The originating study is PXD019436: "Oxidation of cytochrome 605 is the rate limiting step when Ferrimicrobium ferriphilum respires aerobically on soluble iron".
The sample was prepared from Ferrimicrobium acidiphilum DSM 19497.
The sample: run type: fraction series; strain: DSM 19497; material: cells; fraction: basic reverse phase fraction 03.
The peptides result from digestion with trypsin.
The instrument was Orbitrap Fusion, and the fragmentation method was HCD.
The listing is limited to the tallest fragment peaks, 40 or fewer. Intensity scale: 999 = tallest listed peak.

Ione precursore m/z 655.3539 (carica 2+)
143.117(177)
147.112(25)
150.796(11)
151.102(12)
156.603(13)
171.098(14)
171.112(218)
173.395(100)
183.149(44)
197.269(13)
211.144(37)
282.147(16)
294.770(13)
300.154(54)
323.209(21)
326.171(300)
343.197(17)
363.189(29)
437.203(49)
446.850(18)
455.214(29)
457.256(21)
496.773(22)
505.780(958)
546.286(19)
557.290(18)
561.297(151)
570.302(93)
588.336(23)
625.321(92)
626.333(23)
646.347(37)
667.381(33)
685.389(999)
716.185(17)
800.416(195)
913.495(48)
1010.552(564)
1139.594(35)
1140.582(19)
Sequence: GLEPIDPPKSEK
Match probability: 99%
Other contenders: none in contention
Modifications: none; Monoisotopic mass: 1308.6925 Da; Precursor mass error: +0.5 ppm; Bond coverage: 8 of 11; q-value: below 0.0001; Protein match: Cytochrome c oxidase subunit 1 (ctaD2, A0A0D8FS82); Position in protein: 98-109; Neutral mass: 1308.693 Da
Matched peaks: 147.112 = y1, 363.189 = y3, 588.336 = y5, 685.389 = y6, 343.197 = y6++, 800.416 = y7, 913.495 = y8, 457.256 = y8++, 1010.552 = y9, 505.780 = y9++, 1139.594 = y10, 570.302 = y10++, 171.112 = b2, 300.154 = b3, 625.321 = b6, 667.381 = y6-H2O, 496.773 = y9-H2O++, 561.297 = y10-H2O++, 282.147 = b3-H2O, 143.117 = a2, 646.347 = prec-H2O++, 183.149 = int. PI-CO, 211.144 = int. PI, 323.209 = int. PPK, 326.171 = int. PID, 455.214 = int. EPID